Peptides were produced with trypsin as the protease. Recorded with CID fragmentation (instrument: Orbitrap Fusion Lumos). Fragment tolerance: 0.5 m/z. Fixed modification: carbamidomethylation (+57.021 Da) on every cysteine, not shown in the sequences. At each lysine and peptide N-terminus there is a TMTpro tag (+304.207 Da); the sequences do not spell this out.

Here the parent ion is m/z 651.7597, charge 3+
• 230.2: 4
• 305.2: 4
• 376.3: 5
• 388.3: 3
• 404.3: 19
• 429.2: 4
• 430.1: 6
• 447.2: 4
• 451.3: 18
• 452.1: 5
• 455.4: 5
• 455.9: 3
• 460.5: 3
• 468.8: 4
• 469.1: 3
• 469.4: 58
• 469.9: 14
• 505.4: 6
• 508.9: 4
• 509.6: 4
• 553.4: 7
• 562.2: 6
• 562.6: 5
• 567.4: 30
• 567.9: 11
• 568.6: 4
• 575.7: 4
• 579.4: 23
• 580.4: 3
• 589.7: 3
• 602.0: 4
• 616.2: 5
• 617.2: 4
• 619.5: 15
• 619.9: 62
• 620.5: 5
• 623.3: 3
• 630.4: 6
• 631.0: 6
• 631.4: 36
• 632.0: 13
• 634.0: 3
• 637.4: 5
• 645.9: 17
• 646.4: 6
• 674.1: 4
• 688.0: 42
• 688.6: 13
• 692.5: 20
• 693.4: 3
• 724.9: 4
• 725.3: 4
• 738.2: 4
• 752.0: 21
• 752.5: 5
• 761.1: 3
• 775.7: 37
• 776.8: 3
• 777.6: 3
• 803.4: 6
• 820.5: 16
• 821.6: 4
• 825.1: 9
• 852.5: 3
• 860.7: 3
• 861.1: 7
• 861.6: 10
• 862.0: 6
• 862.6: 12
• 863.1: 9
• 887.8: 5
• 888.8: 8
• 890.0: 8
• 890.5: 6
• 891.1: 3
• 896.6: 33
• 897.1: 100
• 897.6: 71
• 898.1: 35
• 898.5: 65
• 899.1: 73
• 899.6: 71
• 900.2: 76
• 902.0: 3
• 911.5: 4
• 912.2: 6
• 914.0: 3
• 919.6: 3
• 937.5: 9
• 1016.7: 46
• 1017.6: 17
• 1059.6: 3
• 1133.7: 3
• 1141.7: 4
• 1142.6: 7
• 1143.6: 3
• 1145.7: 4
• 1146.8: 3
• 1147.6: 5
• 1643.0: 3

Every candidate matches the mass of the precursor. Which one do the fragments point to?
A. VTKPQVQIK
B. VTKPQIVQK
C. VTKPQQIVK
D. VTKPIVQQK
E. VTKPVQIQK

(E)
How many b and y ions match? 14 for A, 14 for B, 13 for C, 15 for D and 19 for E.

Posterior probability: 0.99
What each peak is:
* 451.3 = y1 +K
* 579.4 = y2 +Q
* 692.5 = y3 +I
* 820.5 = y4 +Q
* 1016.7 = y6 +PV
* 724.9 = y7(2+) +K
* 775.7 = y8(2+) +T
* 404.3 = b1 +V
* 505.4 = b2 +T
* 937.5 = b3 +K
* 469.4 = b3(2+)
* 1133.7 = b5 +PV
* 567.4 = b5(2+)
* 631.4 = b6(2+) +Q
* 688.0 = b7(2+) +I
* 752.0 = b8(2+) +Q
* 376.3 = a1
* 645.9 = parent-H2O(3+)
* 580.4 = y2 isotope
* 693.4 = y3 isotope
* 821.6 = y4 isotope
* 1017.6 = y6 isotope